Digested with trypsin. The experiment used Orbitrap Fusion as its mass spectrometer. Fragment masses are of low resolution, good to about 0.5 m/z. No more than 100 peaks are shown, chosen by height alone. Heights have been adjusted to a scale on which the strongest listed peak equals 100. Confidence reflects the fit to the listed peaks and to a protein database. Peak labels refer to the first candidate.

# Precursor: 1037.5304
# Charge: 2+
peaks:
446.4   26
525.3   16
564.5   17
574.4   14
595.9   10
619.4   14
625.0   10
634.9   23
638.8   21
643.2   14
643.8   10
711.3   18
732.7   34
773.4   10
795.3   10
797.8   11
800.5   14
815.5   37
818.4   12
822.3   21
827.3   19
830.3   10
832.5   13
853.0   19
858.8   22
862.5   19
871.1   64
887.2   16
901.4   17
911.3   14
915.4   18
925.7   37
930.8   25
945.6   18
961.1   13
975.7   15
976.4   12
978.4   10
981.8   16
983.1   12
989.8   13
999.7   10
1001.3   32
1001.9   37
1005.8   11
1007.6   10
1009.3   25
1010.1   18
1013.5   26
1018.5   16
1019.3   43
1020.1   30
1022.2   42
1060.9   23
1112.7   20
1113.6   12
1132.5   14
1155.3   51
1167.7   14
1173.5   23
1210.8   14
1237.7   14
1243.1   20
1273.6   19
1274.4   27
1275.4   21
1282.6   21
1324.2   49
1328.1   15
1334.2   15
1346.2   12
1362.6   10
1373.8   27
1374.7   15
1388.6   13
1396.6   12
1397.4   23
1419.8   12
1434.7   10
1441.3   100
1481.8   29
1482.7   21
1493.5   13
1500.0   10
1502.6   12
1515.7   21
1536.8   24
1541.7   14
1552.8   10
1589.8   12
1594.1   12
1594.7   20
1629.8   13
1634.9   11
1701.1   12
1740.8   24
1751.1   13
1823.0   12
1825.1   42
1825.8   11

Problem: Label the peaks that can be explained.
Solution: y4+ = 446.4, y10+ = 1173.5, y12+ +VT = 1373.8, y13+ +Y = 1536.8, y15+ +FG = 1740.8, y15++ = 871.1, b7+ = 800.5, b8+ +T = 901.4, b11+ +ENE = 1273.6, b13+ +EL = 1515.7, y12+ M+1 = 1374.7

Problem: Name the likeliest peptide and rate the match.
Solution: YAVFGYVTENEELLADLK [0.90]

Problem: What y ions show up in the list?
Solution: y4, y10, y12, y13 and y15.